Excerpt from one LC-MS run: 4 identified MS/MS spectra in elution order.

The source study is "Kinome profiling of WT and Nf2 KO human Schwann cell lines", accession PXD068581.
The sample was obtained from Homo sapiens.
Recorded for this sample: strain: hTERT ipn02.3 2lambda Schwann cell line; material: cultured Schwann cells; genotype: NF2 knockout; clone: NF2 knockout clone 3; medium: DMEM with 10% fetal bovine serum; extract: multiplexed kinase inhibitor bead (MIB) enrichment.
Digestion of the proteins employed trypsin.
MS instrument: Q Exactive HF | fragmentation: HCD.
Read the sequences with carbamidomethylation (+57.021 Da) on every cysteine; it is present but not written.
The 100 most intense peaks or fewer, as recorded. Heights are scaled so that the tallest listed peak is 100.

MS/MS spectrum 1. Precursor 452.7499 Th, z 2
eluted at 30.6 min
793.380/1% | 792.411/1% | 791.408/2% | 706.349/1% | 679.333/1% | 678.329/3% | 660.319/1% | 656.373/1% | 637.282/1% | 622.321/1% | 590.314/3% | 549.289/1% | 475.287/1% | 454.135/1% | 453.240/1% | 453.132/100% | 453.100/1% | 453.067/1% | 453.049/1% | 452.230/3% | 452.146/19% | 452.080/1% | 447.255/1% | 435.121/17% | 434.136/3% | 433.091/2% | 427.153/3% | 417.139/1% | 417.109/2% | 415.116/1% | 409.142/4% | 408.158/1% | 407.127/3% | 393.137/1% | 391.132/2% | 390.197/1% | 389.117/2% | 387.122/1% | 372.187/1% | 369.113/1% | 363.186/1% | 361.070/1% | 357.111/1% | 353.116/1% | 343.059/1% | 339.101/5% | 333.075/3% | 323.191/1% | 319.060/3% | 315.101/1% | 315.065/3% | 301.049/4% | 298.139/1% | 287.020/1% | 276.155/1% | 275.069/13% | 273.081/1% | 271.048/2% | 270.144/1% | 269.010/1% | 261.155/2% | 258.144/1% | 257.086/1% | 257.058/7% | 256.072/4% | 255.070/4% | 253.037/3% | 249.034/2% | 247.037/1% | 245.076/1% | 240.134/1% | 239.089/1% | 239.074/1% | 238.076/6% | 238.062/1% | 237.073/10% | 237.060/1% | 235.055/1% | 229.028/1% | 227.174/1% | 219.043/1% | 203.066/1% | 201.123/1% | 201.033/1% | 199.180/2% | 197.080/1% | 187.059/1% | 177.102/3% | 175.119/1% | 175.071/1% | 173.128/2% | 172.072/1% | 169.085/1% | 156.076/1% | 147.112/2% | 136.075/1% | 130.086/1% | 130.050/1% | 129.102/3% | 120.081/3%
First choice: ILESVSEK 90%
PTMs: none; Formula: C39H69N9O15; Monoisotopic mass: 903.4913 Da; Mass error: -6.7 ppm; Matched intensity: 6%; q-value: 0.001; Species: Homo sapiens; Neutral mass: 903.485 Da; Termini: one end was not made by the enzyme
Peaks accounted for:
mz,ion
147.11,y1
276.16,y2
363.19,y3
549.29,y5
678.33,y6
791.41,y7
227.17,b2
129.10,y1-18
130.09,y1-17
258.14,y2-18
660.32,y6-18
199.18,a2
679.33,y6 M+1
792.41,y7 M+1

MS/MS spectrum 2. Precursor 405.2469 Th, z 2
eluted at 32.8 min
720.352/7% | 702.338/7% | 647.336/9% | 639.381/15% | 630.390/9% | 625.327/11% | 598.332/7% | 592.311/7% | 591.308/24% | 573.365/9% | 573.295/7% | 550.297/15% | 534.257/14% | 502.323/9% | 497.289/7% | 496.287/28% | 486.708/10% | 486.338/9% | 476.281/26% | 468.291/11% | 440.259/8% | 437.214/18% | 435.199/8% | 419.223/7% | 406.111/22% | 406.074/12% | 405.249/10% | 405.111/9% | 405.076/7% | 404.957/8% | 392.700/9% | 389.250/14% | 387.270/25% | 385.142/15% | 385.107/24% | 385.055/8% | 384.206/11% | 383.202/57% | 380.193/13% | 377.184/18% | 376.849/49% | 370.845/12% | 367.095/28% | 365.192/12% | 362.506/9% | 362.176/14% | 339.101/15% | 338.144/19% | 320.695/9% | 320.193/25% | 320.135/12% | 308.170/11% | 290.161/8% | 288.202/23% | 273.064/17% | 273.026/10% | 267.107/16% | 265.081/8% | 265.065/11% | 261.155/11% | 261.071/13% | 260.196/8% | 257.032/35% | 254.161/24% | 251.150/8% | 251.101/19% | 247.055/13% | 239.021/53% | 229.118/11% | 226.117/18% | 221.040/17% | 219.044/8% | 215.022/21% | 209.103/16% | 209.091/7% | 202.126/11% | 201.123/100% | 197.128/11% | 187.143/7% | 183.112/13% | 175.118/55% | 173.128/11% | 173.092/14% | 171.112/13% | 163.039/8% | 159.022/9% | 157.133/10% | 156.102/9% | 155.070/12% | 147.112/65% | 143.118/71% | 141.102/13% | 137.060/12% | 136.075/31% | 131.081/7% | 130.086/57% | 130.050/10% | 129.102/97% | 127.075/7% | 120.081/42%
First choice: GLHELLK 90%
PTMs: none; Formula: C37H64N10O10; Monoisotopic mass: 808.4807 Da; Mass error: -1.8 ppm; Matched intensity: 23%; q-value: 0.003; Species: Homo sapiens; Neutral mass: 808.479 Da; Termini: one end was not made by the enzyme
Peaks accounted for:
mz,ion
147.11,y1
260.20,y2
502.32,y4
639.38,y5
320.19,y5(2+)
171.11,b2
308.17,b3
437.21,b4
550.30,b5
129.10,y1-18
130.09,y1-17
290.16,b3-18
143.12,a2
405.25,p(2+)
320.70,y5(2+) M+1

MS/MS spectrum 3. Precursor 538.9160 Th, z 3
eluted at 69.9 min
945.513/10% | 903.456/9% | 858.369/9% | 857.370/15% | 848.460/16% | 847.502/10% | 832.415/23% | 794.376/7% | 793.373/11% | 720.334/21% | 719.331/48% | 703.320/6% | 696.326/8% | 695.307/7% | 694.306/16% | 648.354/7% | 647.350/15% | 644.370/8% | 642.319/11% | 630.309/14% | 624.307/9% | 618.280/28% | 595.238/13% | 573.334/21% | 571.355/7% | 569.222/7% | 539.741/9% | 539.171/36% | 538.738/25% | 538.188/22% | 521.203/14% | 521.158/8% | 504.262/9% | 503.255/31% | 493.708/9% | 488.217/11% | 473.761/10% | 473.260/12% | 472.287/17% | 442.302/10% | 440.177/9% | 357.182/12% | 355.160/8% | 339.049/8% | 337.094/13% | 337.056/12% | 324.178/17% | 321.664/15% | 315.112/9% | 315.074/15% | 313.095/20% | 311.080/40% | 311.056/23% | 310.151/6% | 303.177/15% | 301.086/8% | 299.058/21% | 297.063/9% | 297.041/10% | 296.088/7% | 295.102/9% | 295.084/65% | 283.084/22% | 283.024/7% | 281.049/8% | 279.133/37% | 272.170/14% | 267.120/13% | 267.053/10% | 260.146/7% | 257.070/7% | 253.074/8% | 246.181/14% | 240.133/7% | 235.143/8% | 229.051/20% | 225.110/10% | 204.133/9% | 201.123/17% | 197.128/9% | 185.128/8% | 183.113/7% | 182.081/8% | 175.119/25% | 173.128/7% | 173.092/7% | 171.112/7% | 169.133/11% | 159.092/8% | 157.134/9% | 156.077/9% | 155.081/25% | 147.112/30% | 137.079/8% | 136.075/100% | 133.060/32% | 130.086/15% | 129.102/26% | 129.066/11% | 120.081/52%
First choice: EGDVGSLVYVM(ox)EDGK picked at isotope +1 95%
PTMs: oxidation on M11; Formula: C68H108N16O27S; Monoisotopic mass: 1612.7291 Da; Matched intensity: 18%; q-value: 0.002; Species: Homo sapiens; Neutral mass: 1613.726 Da (M+1 peak)
Peaks accounted for:
mz,ion
147.11,y1
204.13,y2
595.24,y5
694.31,y6
857.37,y7
129.10,y1-18
130.09,y1-17
630.31,y6-64
793.37,y7-64
440.18,b5-18
136.08,Imm-Y
137.08,Imm-Y M+1
695.31,y6 M+1
794.38,y7-64 M+1
858.37,y7 M+1

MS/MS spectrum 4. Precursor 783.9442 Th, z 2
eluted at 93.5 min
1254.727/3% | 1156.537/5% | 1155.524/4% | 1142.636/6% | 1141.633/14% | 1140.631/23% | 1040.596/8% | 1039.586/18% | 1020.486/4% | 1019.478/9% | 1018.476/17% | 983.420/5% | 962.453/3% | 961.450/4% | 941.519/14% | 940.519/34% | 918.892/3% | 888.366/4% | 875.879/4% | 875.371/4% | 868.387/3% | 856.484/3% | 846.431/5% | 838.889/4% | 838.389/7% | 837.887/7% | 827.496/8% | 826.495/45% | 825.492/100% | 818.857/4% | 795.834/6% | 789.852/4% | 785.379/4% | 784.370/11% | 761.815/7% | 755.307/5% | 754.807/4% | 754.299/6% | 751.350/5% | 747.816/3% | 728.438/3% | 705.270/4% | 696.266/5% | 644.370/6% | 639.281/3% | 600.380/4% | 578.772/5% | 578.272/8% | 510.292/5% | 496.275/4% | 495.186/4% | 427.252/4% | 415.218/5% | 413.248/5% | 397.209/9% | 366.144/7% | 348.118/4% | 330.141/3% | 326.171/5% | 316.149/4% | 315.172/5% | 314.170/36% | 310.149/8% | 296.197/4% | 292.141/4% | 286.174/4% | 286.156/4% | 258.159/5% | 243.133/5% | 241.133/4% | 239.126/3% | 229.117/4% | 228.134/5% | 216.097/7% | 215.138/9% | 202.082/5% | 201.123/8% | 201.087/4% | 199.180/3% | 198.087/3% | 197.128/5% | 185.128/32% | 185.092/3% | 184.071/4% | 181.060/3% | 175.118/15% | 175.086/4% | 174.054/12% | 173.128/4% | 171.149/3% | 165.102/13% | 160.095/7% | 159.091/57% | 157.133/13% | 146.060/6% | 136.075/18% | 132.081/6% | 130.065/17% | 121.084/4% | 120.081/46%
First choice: LAELTVDPQGALAIR 99%
PTMs: none; Formula: C69H119N19O22; Monoisotopic mass: 1565.8777 Da; Mass error: -2.5 ppm; Matched intensity: 44%; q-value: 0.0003; Species: Homo sapiens; Neutral mass: 1565.874 Da; Termini: one end was not made by the enzyme
Peaks accounted for:
mz,ion
175.12,y1
600.38,y6
728.44,y7
825.49,y8
413.25,y8(2+)
940.52,y9
1039.59,y10
1140.63,y11
185.13,b2
314.17,b3
427.25,b4
510.29,b5-18
157.13,a2
286.17,a3
316.15,int TVD
415.22,int AELT
315.17,b3 M+1
826.50,y8 M+1
827.50,y8 M+2
941.52,y9 M+1
1040.60,y10 M+1
1141.63,y11 M+1
1142.64,y11 M+2